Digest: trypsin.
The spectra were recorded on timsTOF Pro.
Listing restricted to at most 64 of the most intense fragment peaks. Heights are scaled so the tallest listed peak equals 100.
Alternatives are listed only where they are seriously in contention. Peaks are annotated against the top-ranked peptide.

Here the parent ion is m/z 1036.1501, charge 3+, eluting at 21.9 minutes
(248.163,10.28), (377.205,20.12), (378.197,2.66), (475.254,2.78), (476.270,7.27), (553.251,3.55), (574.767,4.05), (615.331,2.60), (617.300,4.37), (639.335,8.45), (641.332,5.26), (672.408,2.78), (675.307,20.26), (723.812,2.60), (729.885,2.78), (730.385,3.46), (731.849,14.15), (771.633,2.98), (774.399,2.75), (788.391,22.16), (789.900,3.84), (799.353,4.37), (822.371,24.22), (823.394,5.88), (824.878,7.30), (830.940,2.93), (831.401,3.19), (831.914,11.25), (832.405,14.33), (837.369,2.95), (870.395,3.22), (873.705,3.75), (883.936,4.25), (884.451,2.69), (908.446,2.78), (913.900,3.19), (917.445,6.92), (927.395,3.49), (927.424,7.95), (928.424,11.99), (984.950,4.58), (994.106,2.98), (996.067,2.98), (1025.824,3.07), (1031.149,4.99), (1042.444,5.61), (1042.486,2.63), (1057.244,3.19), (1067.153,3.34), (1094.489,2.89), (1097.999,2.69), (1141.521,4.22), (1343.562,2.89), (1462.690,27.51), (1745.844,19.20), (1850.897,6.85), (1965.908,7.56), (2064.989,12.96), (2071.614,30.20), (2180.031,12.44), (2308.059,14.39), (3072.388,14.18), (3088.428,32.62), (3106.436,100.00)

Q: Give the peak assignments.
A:
y2+: 248.163
y3+: 377.205
y4+: 476.270
y5+: 639.335
y6+: 799.353
y7+: 870.395
y8+: 927.424
y9+: 1042.444
y10+: 1141.521
y12+: 1343.562
y20++: 1094.489
b7+: 822.371
b10++: 553.251
b12++: 675.307
b13+: 1462.690
b13++: 731.849
b14++: 788.391
b15++: 831.914
b17+: 1850.897
b18+: 1965.908
b19+: 2064.989
b20+: 2180.031
b22+: 2308.059
b15-NH3++: 823.394
b16-H2O+: 1745.844
b17-NH3++: 917.445
precursor+: 3106.436
int PADMIL: 641.332

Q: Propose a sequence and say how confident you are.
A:
1) VHNNDEIPADMILLSTSDVDGAC[Carbamidomethyl]YVETK (prob. 99%)

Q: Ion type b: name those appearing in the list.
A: b7, b10, b12, b13, b14, b15, b17, b18, b19, b20 and b22.